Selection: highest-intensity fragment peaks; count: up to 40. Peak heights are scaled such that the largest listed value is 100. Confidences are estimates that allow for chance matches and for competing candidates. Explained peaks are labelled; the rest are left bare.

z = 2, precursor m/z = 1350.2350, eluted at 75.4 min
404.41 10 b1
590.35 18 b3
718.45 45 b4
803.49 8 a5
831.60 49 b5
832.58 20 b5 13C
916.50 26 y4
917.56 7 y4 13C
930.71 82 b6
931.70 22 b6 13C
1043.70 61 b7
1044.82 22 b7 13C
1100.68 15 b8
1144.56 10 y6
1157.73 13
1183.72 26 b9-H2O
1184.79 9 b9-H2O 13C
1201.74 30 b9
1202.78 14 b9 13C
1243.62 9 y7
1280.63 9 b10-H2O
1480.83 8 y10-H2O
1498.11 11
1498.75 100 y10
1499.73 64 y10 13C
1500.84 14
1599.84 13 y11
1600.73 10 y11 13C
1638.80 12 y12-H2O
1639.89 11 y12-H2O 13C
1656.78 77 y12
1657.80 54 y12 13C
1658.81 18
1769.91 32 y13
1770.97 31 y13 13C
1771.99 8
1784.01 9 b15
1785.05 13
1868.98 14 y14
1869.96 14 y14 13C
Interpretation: (itraq8)-VGEQIVIGTPGTVLDW(diox)C(cam)SK(itraq8)
Reliability: 90%
Elemental formula: C105[13C]14H195N29[15N]2O37S
Mass error: +3.5 ppm
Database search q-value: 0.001
Order not fixed by the main ion series: G2-E3, P10-T12, L14-D15, W16-K19

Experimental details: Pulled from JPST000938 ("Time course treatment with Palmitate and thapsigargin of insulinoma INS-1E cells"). Source organism: Rattus rattus. The sample: material: INS-1E insulinoma cells; strain: INS-1E. Protein cleavage by trypsin. Setup: LTQ Orbitrap Velos, CID. Fragment masses are of low resolution, good to about 0.5 m/z.